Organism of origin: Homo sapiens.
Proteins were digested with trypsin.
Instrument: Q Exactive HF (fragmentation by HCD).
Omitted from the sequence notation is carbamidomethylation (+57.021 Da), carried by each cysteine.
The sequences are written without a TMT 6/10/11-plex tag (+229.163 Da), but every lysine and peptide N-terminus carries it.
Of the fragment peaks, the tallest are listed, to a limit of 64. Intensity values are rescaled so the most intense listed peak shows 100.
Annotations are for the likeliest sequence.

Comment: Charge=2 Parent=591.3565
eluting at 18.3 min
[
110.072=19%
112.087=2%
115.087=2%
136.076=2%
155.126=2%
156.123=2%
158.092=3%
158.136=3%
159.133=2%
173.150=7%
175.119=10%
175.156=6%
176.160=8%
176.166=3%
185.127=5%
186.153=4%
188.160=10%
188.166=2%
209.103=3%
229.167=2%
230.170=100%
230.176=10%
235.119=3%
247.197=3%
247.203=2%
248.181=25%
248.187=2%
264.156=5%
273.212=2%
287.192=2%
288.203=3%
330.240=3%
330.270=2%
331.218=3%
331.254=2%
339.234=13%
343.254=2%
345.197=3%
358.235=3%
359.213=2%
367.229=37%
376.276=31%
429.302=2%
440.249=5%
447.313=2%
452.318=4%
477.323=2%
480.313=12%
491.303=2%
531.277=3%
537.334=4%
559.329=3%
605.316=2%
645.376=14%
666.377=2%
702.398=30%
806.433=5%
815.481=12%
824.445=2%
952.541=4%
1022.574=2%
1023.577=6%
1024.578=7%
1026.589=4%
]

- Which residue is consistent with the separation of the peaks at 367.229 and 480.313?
  The gap is 113.084, which matches leucine or isoleucine (L/I), residue mass 113.084.

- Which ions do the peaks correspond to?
  230.170 -> intact tag; 367.229 -> b1; 376.276 -> y1; 702.398 -> y5; 110.072 -> H immonium; 645.376 -> y4; 339.234 -> a1; 480.313 -> b2; 815.481 -> y6; 806.433 -> b6; 537.334 -> b3; 452.318 -> a2; 491.303 -> y2

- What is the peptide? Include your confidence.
  HIGPGDK, strong, 95%